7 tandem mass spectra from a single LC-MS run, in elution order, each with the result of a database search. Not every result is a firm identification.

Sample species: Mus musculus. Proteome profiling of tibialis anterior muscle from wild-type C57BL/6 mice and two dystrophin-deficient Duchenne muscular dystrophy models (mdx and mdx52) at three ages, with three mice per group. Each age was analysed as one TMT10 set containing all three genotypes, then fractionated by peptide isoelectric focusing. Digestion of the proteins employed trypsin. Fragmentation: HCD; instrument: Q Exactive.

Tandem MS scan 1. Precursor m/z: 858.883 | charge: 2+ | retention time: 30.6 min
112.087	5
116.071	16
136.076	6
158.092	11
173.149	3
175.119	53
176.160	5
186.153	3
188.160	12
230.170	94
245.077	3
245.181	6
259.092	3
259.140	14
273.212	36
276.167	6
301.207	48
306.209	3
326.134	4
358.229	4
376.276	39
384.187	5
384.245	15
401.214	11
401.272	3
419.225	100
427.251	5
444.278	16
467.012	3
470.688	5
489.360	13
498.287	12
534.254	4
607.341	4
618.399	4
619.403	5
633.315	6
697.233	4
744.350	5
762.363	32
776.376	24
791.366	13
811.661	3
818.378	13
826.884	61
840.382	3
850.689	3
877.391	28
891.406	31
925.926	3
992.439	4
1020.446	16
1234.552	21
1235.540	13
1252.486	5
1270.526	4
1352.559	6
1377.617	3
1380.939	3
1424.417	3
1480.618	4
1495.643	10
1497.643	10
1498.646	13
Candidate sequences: {"[+229.1629]-AM[+15.9949]NYDDEVDE[+14.0157]TR": 0.90}
Peak labels:
112.087	5	imm R-NH3
116.071	16	?
136.076	6	imm Y
158.092	11	y1-NH3
173.149	3	?
175.119	53	y1
176.160	5	?
186.153	3	?
188.160	12	?
230.170	94	whole tag
245.077	3	?
245.181	6	?
259.092	3	?
259.140	14	y2-NH3
273.212	36	a1
276.167	6	y2
301.207	48	b1
306.209	3	?
326.134	4	?
358.229	4	?
376.276	39	?
384.187	5	?
384.245	15	b2-CH4SO
401.214	11	y3-H2O
401.272	3	?
419.225	100	y3
427.251	5	?
444.278	16	?
467.012	3	?
470.688	5	?
489.360	13	?
498.287	12	b3-CH4SO
534.254	4	y4
607.341	4	?
618.399	4	?
619.403	5	?
633.315	6	y5
697.233	4	?
744.350	5	y6-H2O
762.363	32	y6
776.376	24	b5-CH4SO
791.366	13	?
811.661	3	?
818.378	13	?
826.884	61	precursor-CH4SO²⁺
840.382	3	b5
850.689	3	?
877.391	28	y7
891.406	31	b6-CH4SO
925.926	3	?
992.439	4	?
1020.446	16	b7-CH4SO
1234.552	21	b9-CH4SO
1235.540	13	?
1252.486	5	?
1270.526	4	?
1352.559	6	y11-CH4SO
1377.617	3	?
1380.939	3	?
1424.417	3	?
1480.618	4	?
1495.643	10	?
1497.643	10	?
1498.646	13	?

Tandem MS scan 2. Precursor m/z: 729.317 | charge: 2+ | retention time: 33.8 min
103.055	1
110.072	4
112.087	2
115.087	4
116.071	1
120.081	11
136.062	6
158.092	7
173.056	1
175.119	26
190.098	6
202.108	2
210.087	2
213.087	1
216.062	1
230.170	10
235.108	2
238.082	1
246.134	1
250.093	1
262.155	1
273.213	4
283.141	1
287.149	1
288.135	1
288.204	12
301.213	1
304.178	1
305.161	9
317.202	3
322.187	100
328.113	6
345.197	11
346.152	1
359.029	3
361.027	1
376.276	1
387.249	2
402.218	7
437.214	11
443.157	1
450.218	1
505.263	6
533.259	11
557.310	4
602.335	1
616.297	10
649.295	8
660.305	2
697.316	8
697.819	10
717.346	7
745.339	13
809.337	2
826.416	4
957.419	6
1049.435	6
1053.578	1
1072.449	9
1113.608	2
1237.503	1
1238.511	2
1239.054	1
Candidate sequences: {"[+229.1629]-N[+0.9840]GMM[+15.9949]EPDDFR": 0.98}
Peak labels:
103.055	1	?
110.072	4	?
112.087	2	imm R-NH3
115.087	4	?
116.071	1	?
120.081	11	imm F
136.062	6	?
158.092	7	y1-NH3
173.056	1	?
175.119	26	y1
190.098	6	?
202.108	2	?
210.087	2	?
213.087	1	int(PD)
216.062	1	?
230.170	10	whole tag
235.108	2	?
238.082	1	?
246.134	1	?
250.093	1	?
262.155	1	?
273.213	4	?
283.141	1	?
287.149	1	?
288.135	1	?
288.204	12	?
301.213	1	?
304.178	1	y2-H2O
305.161	9	y2-NH3
317.202	3	a1
322.187	100	y2
328.113	6	int(PDD)
345.197	11	b1
346.152	1	?
359.029	3	?
361.027	1	?
376.276	1	?
387.249	2	?
402.218	7	b2
437.214	11	y3
443.157	1	?
450.218	1	?
505.263	6	a3
533.259	11	b3
557.310	4	?
602.335	1	?
616.297	10	b4-CH4SO
649.295	8	y5
660.305	2	?
697.316	8	precursor-CH4SO²⁺
697.819	10	precursor-CH4SO²⁺ isotope
717.346	7	?
745.339	13	b5-CH4SO
809.337	2	b5
826.416	4	?
957.419	6	b7-CH4SO
1049.435	6	y9-CH4SO
1053.578	1	?
1072.449	9	b8-CH4SO
1113.608	2	?
1237.503	1	?
1238.511	2	?
1239.054	1	?

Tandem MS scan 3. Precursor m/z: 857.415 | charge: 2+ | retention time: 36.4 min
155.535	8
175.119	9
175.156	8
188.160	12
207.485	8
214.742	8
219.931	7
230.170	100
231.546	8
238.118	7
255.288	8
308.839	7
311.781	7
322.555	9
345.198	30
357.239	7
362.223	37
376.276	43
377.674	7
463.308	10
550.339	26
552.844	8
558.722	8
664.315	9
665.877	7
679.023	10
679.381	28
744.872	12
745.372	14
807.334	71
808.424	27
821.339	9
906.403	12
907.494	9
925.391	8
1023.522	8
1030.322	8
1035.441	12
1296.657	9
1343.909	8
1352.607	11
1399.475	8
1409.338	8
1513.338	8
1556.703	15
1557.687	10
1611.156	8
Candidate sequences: {"[+229.1629]-DW[+31.9898]EDVEESSK[+229.1629]": 0.85}
Peak labels:
155.535	8	?
175.119	9	?
175.156	8	?
188.160	12	?
207.485	8	?
214.742	8	?
219.931	7	?
230.170	100	whole tag
231.546	8	?
238.118	7	?
255.288	8	?
308.839	7	?
311.781	7	?
322.555	9	?
345.198	30	b1
357.239	7	?
362.223	37	?
376.276	43	y1
377.674	7	?
463.308	10	y2
550.339	26	y3
552.844	8	?
558.722	8	?
664.315	9	a3
665.877	7	?
679.023	10	?
679.381	28	y4
744.872	12	?
745.372	14	?
807.334	71	b4
808.424	27	y5
821.339	9	?
906.403	12	b5
907.494	9	y6
925.391	8	?
1023.522	8	?
1030.322	8	?
1035.441	12	b6
1296.657	9	?
1343.909	8	?
1352.607	11	y9-NH3
1399.475	8	?
1409.338	8	?
1513.338	8	?
1556.703	15	?
1557.687	10	?
1611.156	8	?

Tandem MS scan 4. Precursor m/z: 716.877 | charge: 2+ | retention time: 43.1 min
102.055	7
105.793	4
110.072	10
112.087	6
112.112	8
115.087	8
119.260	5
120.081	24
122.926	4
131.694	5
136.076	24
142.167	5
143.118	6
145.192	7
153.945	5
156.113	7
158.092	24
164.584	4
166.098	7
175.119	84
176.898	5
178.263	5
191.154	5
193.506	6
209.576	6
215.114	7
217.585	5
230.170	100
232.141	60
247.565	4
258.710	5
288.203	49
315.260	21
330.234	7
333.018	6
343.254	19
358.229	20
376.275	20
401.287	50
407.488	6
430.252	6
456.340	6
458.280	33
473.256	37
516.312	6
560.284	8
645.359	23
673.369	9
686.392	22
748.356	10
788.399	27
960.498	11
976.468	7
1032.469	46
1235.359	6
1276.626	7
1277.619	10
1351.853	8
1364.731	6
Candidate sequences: {"[+229.1629]-QN[+0.9840]SLDEDLIR": 0.99}
Peak labels:
102.055	7	imm E
105.793	4	?
110.072	10	?
112.087	6	imm R-NH3
112.112	8	?
115.087	8	?
119.260	5	?
120.081	24	?
122.926	4	?
131.694	5	?
136.076	24	?
142.167	5	?
143.118	6	?
145.192	7	?
153.945	5	?
156.113	7	?
158.092	24	y1-NH3
164.584	4	?
166.098	7	?
175.119	84	y1
176.898	5	?
178.263	5	?
191.154	5	?
193.506	6	?
209.576	6	?
215.114	7	?
217.585	5	?
230.170	100	whole tag
232.141	60	?
247.565	4	?
258.710	5	?
288.203	49	y2
315.260	21	?
330.234	7	a1
333.018	6	?
343.254	19	?
358.229	20	b1
376.275	20	?
401.287	50	y3
407.488	6	?
430.252	6	?
456.340	6	?
458.280	33	?
473.256	37	b2
516.312	6	y4
560.284	8	b3
645.359	23	y5
673.369	9	b4
686.392	22	?
748.356	10	?
788.399	27	b5
960.498	11	y8
976.468	7	?
1032.469	46	b7
1235.359	6	?
1276.626	7	?
1277.619	10	?
1351.853	8	?
1364.731	6	?

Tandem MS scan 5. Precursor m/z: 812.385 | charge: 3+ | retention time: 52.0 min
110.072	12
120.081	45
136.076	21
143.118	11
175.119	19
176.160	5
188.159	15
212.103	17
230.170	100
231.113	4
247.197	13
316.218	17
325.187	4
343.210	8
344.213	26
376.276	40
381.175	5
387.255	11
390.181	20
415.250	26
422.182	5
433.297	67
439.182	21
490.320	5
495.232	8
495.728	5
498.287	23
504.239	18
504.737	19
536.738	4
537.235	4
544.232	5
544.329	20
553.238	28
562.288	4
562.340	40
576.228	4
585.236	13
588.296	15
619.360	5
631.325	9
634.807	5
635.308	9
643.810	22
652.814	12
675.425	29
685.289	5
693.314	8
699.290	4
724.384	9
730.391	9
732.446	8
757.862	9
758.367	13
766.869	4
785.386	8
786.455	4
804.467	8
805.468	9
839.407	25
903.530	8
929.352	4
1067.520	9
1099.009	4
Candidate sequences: unidentified

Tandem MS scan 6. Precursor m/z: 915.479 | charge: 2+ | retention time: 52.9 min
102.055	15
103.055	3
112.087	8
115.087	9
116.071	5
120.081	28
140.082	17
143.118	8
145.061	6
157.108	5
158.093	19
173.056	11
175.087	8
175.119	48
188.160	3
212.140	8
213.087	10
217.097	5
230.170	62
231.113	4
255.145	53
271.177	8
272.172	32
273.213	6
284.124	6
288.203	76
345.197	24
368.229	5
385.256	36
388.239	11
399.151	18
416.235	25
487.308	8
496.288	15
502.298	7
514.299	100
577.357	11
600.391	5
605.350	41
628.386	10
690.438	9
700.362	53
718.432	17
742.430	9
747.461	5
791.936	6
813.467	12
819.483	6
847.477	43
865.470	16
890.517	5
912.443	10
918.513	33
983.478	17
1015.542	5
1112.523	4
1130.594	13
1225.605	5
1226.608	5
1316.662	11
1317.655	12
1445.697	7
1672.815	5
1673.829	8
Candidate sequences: {"[+229.1629]-FK[+100.0160]LEAPDADELPR": 0.90}
Peak labels:
102.055	15	imm E
103.055	3	?
112.087	8	imm R-NH3
115.087	9	?
116.071	5	?
120.081	28	imm F
140.082	17	?
143.118	8	?
145.061	6	?
157.108	5	y1-H2O
158.093	19	y1-NH3
173.056	11	?
175.087	8	?
175.119	48	y1
188.160	3	?
212.140	8	?
213.087	10	int(PD)
217.097	5	?
230.170	62	whole tag
231.113	4	?
255.145	53	y2-NH3
271.177	8	?
272.172	32	y2
273.213	6	?
284.124	6	int(APD)
288.203	76	?
345.197	24	?
368.229	5	y3-NH3
385.256	36	y3
388.239	11	?
399.151	18	int(PDAD)
416.235	25	?
487.308	8	?
496.288	15	y4-H2O
502.298	7	?
514.299	100	y4
577.357	11	a2
600.391	5	?
605.350	41	b2
628.386	10	?
690.438	9	a3
700.362	53	y6
718.432	17	b3
742.430	9	?
747.461	5	?
791.936	6	?
813.467	12	?
819.483	6	a4
847.477	43	b4
865.470	16	?
890.517	5	a5
912.443	10	y8
918.513	33	b5
983.478	17	y9
1015.542	5	?
1112.523	4	y10
1130.594	13	b7
1225.605	5	y11
1226.608	5	y11 isotope
1316.662	11	b9
1317.655	12	b9 isotope
1445.697	7	b10
1672.815	5	?
1673.829	8	?

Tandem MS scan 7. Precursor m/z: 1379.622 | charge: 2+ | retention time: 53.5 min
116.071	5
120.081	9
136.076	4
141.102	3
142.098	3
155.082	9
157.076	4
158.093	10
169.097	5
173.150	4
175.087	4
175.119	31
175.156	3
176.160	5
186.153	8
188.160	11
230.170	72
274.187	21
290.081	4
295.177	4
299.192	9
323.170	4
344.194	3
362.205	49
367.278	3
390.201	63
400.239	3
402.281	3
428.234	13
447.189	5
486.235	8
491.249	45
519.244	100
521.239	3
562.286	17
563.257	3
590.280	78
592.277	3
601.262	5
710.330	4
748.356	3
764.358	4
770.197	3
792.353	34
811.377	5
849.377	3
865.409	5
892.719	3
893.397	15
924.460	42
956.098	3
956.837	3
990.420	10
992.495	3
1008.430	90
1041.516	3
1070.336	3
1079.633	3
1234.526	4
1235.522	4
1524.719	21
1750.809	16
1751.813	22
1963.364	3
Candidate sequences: {"[+229.1629]-C[+57.0215]EAW[+15.9949]TDPEPGPAYDLTFC[+57.0215]EVR": 0.90}
Peak labels:
116.071	5	?
120.081	9	imm F
136.076	4	imm Y
141.102	3	int(PA-CO)
142.098	3	?
155.082	9	int(PG)
157.076	4	?
158.093	10	y1-NH3
169.097	5	int(PA)
173.150	4	?
175.087	4	?
175.119	31	y1
175.156	3	?
176.160	5	?
186.153	8	?
188.160	11	?
230.170	72	whole tag
274.187	21	y2
290.081	4	int(C[+57.0215]E)
295.177	4	?
299.192	9	?
323.170	4	int(PGPA)
344.194	3	?
362.205	49	a1
367.278	3	?
390.201	63	b1
400.239	3	?
402.281	3	?
428.234	13	?
447.189	5	int(PAYD)
486.235	8	int(PGPAY)
491.249	45	a2
519.244	100	b2
521.239	3	?
562.286	17	a3
563.257	3	y4
590.280	78	b3
592.277	3	?
601.262	5	int(PGPAYD)
710.330	4	y5
748.356	3	?
764.358	4	a4
770.197	3	?
792.353	34	b4
811.377	5	y6
849.377	3	?
865.409	5	a5
892.719	3	?
893.397	15	b5
924.460	42	y7
956.098	3	?
956.837	3	?
990.420	10	b6-H2O
992.495	3	?
1008.430	90	b6
1041.516	3	?
1070.336	3	?
1079.633	3	?
1234.526	4	b8
1235.522	4	b8 isotope
1524.719	21	y13
1750.809	16	y15
1751.813	22	y15 isotope
1963.364	3	?